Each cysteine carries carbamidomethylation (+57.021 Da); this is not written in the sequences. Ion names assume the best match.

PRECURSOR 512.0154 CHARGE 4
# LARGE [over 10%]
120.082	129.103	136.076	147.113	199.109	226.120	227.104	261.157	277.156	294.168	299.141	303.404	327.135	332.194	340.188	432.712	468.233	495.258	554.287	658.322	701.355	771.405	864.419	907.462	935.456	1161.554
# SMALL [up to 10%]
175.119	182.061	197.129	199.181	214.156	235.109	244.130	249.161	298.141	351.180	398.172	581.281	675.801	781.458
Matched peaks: 147.11 [y1 +K]; 261.16 [y2 +N]; 332.19 [y3 +A]; 495.26 [y4 +Y]; 658.32 [y5 +Y]; 771.41 [y6 +L]; 294.17 [b2 +RH]; 554.29 [b4 +PY]; 701.36 [b5 +F]; 351.18 [b5++]; 864.42 [b6 +Y]; 432.71 [b6++]; 935.46 [b7 +A]; 468.23 [b7++]; 1161.55 [b9 +PE]; 581.28 [b9++]; 129.10 [y1-H2O]; 244.13 [y2-NH3]; 907.46 [a7]; 199.11 [int. PE-CO]; 227.10 [int. PE]; 235.11 [int. YA]; 249.16 [int. LY-CO]; 277.16 [int. LY]; 298.14 [int. APE]; 299.14 [int. YY-CO]; 327.14 [int. YY]; 340.19 [int. PEL]; 398.17 [int. YYA]; 120.08 [F immonium]; 136.08 [Y immonium]
Proposed peptide: RHPYFYAPELLYYANK (99%)
Molecular formula: C100H137N23O24
Error: +5.8 ppm
Matched intensity: 90%
Bonds covered: 12 of 15
From protein: Albumin (ALB, P02769)
Observed mass: 2044.032 Da
Order not shown by the fragments: R1-H2, P3-Y4, P8-E9

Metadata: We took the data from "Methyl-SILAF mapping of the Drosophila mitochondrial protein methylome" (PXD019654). In terms of species, the sample is from Drosophila melanogaster. The protease here was trypsin. The spectra were recorded with HCD fragmentation.